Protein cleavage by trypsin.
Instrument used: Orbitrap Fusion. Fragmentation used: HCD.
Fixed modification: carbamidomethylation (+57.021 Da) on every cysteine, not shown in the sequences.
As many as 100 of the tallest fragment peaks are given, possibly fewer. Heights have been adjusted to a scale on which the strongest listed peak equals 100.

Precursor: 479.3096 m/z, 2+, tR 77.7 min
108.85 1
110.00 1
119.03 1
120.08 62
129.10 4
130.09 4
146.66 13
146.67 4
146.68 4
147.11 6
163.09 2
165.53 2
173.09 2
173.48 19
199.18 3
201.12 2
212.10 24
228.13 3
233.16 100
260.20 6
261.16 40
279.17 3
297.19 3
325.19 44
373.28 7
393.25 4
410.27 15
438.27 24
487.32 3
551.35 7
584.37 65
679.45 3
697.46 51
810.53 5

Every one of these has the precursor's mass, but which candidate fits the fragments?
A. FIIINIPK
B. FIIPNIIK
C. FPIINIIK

Option: B; peptide: FIIPNIIK.

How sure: very strong
Fragment ions:
120.08 → immonium F
129.10 → y_1-H2O
130.09 → y_1-NH3
147.11 → y_1
212.10 → internal-PN
228.13 → internal-NI
233.16 → a_2
260.20 → y_2
261.16 → b_2
325.19 → internal-IPN
373.28 → y_3
438.27 → internal-IIPN
487.32 → y_4
584.37 → y_5
697.46 → y_6
810.53 → y_7